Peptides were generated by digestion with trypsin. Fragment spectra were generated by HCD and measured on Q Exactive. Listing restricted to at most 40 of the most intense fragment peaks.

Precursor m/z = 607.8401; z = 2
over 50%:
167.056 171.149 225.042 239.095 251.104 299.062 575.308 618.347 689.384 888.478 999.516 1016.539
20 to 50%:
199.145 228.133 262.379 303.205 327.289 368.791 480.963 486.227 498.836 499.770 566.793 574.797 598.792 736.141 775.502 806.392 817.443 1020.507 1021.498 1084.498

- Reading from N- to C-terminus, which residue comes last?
  Lysine (K)

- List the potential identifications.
  - VVQAQATVDGVK (confident, 99%)

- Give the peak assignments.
  171.149: a2 | 199.145: b2 | 303.205: y3 | 499.770: y10-H2O++ | 618.347: y6 | 689.384: y7 | 817.443: y8 | 888.478: y9 | 999.516: y10-NH3 | 1016.539: y10

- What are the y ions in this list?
  y3, y6, y7, y8, y9 and y10.

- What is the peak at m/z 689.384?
  The annotation at m/z 689.384 is y7, which stands for the last 7 residues (ATVDGVK), charge 1+.

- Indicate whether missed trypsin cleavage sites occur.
  None were missed.